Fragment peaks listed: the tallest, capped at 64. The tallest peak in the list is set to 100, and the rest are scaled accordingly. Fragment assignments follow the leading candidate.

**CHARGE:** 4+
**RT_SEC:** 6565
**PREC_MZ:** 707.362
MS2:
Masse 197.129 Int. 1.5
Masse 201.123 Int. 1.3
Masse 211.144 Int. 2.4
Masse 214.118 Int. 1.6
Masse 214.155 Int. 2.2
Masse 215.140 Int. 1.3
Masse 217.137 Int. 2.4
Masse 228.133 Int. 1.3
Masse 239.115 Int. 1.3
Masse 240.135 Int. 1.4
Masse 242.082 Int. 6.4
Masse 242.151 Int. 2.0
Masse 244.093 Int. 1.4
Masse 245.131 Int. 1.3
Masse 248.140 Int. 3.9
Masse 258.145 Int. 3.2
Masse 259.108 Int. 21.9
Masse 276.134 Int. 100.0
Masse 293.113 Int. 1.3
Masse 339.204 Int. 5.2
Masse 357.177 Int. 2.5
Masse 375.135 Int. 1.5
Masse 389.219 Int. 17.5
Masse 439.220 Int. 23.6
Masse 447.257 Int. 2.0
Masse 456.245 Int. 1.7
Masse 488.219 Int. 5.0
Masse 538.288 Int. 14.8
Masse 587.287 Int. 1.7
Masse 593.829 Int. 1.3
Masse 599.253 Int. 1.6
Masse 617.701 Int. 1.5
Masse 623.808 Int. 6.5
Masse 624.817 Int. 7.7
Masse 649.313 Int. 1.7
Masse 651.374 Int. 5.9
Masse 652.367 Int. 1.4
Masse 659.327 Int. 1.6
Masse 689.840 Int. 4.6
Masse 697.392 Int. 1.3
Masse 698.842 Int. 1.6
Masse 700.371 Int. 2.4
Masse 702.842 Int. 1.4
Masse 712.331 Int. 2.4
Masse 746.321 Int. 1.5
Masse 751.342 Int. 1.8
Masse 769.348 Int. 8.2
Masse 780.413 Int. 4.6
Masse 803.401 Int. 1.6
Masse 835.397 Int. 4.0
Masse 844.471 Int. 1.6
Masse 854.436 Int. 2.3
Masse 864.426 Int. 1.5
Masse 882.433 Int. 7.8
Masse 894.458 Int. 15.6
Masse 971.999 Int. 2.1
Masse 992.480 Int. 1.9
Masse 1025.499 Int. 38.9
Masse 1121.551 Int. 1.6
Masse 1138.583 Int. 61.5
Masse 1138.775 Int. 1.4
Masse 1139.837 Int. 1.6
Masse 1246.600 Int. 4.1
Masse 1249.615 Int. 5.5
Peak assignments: 276.134 (b5²⁺), 1138.583 (y21²⁺), 623.808 (b11²⁺), 488.219 (y5-NH3), 1246.600 (b11), 835.397 (b7), 357.177 (b3), 803.401 (y8), 702.842 (p-H2O⁴⁺), 201.123 (a2), 228.133 (int(VQ))
Best match: EVQGHFHRGTPPWRPGPSRAAEGSGR
How sure: possible
Measured neutral mass: 2825.419 Da

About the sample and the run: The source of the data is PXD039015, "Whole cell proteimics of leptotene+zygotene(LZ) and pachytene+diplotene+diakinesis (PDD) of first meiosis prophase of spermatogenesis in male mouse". The sample comes from Mus musculus. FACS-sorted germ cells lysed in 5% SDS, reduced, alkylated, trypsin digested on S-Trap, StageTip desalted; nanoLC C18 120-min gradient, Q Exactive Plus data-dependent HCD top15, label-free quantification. Proteins were digested with trypsin. Instrument and fragmentation method: Q Exactive Plus, HCD.